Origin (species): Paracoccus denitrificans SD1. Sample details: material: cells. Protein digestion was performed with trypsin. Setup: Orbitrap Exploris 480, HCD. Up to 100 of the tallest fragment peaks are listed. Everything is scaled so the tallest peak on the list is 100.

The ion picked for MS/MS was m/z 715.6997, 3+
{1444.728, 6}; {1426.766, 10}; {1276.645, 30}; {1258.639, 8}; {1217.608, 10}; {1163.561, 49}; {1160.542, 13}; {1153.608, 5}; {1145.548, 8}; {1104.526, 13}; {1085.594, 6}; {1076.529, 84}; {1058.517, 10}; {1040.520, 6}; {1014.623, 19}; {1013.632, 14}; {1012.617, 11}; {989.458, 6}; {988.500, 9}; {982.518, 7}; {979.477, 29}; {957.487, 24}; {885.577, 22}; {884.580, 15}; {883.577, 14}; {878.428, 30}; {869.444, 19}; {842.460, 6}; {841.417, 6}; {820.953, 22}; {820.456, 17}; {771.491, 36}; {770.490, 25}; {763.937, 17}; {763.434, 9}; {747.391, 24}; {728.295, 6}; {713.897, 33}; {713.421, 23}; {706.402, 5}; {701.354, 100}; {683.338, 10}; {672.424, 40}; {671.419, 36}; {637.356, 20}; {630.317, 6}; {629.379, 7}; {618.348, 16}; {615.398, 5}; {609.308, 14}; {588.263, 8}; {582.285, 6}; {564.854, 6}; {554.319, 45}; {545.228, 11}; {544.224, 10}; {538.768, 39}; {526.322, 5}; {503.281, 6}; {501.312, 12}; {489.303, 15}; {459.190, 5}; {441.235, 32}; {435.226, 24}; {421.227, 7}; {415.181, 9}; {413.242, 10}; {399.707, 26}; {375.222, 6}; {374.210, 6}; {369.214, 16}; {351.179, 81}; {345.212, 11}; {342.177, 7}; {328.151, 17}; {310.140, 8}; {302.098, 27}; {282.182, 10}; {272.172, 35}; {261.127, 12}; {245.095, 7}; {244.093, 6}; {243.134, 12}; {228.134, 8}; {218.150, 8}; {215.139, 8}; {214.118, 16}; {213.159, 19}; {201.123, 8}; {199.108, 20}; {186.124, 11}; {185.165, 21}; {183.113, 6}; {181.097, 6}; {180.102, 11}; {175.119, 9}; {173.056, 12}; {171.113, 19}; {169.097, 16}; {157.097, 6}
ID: PTEILM(ox)PALSPTMEEGTLAK, probability 99%
Mods: oxidation on M6 | Chemical formula: C93H157N21O32S2 | Bonds covered: 14 of 19 | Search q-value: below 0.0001 | Taxon: Paracoccus denitrificans | Residues whose order the peaks leave open: P1-T2, P7-A8, G16-L18, A19-K20
Fragment ions: {"218.15": "y2", "489.30": "y5", "618.35": "y6", "747.39": "y7", "878.43": "y8", "979.48": "y9", "1076.53": "y10", "538.77": "y10++", "1163.56": "y11", "582.29": "y11++", "1276.65": "y12", "1444.73": "y14", "199.11": "b2", "328.15": "b3", "441.24": "b4", "554.32": "b5", "701.35": "b6", "869.44": "b8", "201.12": "y2-NH3", "1058.52": "y10-H2O", "1145.55": "y11-H2O", "1258.64": "y12-H2O", "630.32": "y12-NH3++", "181.10": "b2-H2O", "310.14": "b3-H2O", "637.36": "b6-CH4SO", "683.34": "b6-H2O", "171.11": "a2", "413.24": "a4", "526.32": "a5", "282.18": "internal-PAL", "369.21": "internal-PALS", "374.21": "internal-ILM(ox)", "459.19": "internal-PTME"}